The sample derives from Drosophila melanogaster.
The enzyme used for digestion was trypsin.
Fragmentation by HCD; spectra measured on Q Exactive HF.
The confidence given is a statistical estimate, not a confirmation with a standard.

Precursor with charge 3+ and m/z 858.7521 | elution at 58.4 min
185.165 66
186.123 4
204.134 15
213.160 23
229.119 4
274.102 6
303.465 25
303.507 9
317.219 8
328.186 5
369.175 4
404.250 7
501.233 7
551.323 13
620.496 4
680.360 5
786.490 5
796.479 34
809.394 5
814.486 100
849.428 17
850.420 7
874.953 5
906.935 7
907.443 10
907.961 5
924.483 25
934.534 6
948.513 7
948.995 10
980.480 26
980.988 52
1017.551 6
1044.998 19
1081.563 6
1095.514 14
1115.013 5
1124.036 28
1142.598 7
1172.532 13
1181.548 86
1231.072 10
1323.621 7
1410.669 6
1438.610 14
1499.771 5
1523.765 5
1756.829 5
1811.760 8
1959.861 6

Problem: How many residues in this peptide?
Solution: 23 residues long.

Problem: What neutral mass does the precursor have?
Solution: That works out to 2573.234 Da: (m/z − 1.00728) × 3.

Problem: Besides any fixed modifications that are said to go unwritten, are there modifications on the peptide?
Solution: No.

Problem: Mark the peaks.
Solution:
y2 +GK: 204.13
y3 +L: 317.22
y4 +S: 404.25
y5 +F: 551.32
y6 +E: 680.36
y8 +PF: 924.48
y13: 1523.77
y15^2+ +SS: 849.43
y16^2+ +D: 906.94
y17^2+ +F: 980.48
y18^2+ +E: 1045.00
y19^2+ +T: 1095.51
y20^2+ +G: 1124.04
y21^2+ +D: 1181.55
y22^2+ +V: 1231.07
b2 +LV: 213.16
b3 +D: 328.19
y2-H2O: 186.12
y8-NH3: 907.44
y20-H2O^2+: 1115.01
y21-H2O^2+: 1172.53
a2: 185.17
int DGT: 274.10
y17^2+ M+1: 980.99

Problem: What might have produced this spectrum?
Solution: LVDGTEFDSSLSRNEPFEFSLGK - 0.99

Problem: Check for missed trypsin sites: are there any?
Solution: After R13; 1 in total.